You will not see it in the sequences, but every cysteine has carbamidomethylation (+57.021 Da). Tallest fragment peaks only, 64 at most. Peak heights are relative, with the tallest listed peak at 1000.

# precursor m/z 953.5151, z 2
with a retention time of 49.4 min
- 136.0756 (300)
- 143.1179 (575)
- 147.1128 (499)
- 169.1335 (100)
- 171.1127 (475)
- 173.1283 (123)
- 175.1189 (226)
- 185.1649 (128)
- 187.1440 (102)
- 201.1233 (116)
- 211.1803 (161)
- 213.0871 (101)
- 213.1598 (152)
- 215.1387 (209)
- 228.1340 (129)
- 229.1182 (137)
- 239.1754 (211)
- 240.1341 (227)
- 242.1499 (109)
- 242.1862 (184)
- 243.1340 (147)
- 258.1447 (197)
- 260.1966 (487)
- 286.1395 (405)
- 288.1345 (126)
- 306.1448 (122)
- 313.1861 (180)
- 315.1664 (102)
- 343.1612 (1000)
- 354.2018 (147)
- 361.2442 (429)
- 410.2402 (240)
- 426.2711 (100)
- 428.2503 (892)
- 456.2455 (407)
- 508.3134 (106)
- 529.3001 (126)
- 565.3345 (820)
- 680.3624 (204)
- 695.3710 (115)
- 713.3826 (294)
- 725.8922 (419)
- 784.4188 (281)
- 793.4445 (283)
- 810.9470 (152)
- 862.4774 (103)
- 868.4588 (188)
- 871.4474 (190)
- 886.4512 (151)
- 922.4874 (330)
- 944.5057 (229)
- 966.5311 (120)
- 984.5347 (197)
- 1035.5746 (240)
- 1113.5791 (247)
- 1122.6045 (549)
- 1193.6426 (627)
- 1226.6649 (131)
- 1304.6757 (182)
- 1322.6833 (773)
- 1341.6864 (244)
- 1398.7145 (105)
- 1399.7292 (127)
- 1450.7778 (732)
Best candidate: GLDGIKEASIELDGFTLK (high, 99%)
Mods: none
Molecular formula: C85H140N20O29
Error: +3.2 ppm
Intensity explained: 83%
Bonds covered: 16 of 17
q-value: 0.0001
Species: Acetivibrio thermocellus
Labelled peaks: 147.1128 y1 | 260.1966 y2 | 361.2442 y3 | 508.3134 y4 | 565.3345 y5 | 680.3624 y6 | 793.4445 y7 | 922.4874 y8 | 1035.5746 y9 | 1122.6045 y10 | 1193.6426 y11 | 1322.6833 y12 | 1450.7778 y13 | 725.8922 y13 2+ | 810.9470 y15 2+ | 868.4588 y16 2+ | 171.1127 b2 | 286.1395 b3 | 343.1612 b4 | 456.2455 b5 | 713.3826 b7 | 784.4188 b8 | 871.4474 b9 | 984.5347 b10 | 1113.5791 b11 | 1226.6649 b12 | 1341.6864 b13 | 1398.7145 b14 | 242.1862 y2-H2O | 1304.6757 y12-H2O | 695.3710 b7-H2O | 966.5311 b10-H2O | 143.1179 a2 | 258.1447 a3 | 315.1664 a4 | 428.2503 a5 | 944.5057 prec-H2O 2+ | 173.1283 int(SI-CO) | 187.1440 int(TL-CO) | 201.1233 int(SI) | 215.1387 int(TL) | 229.1182 int(LD) | 243.1340 int(IE) | 288.1345 int(GFT-H2O) | 306.1448 int(GFT) | 1399.7292 b14 iso1

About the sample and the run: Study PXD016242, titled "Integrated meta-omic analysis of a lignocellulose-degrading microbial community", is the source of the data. Recorded for this sample: organism: SEM1b microbial consortium (Ruminiclostridium thermocellum, Coprothermobacter proteolyticus, Methanothermobacter thermautotrophicus and others); material: cells from culture; medium: spruce cellulose medium; time: 23 h. The peptides come from proteins digested with trypsin. Note that the data were acquired on Q Exactive with HCD fragmentation.